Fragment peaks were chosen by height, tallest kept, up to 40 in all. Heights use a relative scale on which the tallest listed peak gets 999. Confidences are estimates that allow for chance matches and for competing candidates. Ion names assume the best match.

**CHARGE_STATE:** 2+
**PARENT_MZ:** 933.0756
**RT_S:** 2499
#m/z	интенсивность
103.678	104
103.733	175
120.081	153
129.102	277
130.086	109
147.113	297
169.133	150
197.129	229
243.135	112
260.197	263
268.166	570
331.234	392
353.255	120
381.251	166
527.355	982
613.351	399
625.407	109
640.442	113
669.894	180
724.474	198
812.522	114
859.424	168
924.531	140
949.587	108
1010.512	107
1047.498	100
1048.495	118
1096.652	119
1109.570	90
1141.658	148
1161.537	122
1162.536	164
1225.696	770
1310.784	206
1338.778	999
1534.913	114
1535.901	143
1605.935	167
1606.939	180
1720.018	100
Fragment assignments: y1 +K at 147.113 | y2 +I at 260.197 | y3 +A at 331.234 | y5 +PV at 527.355 | y6 +I at 640.442 | y11 at 1141.658 | b2 +LE at 243.135 | b5 +IIR at 625.407 | b6 +V at 724.474 | b9 +PGA at 949.587 | b10 +F at 1096.652 | b11 +E at 1225.696 | b11^2+ at 613.351 | b12 +I at 1338.778 | b12^2+ at 669.894 | b14 +PV at 1534.913 | b15 +A at 1605.935 | y1-H2O at 129.102 | y1-NH3 at 130.086 | a12 at 1310.784 | internal-VP-CO at 169.133 | internal-VP at 197.129 | internal-PVA at 268.166 | internal-IPVA at 381.251 | F immonium at 120.081 | b15 iso1 at 1606.939
Peptide: LEIIRVPGAFEIPVAIK
Confidence in the match: good
Other possibilities: none
Molecular formula: C89H149N21O22; Theoretical neutral mass: 1864.1186 Da; Explained intensity: 81%; Bond coverage: 10 of 16; Protein: 6,7-dimethyl-8-ribityllumazine synthase (ribH, B2UNE9); Protein positions: 50-66; Residues the ladder does not order: L1-E2, I3-R5, P7-A9, P13-V14

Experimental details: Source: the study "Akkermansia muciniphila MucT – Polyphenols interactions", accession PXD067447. Sample: Akkermansia muciniphila ATCC BAA-835. The sample: strain: MucT (ATCC BAA-835); material: cells; medium: basal medium; treatment: vehicle control; time: 21 h. The enzyme used for digestion was trypsin. Which instrument and fragmentation? Orbitrap Exploris 480 and HCD.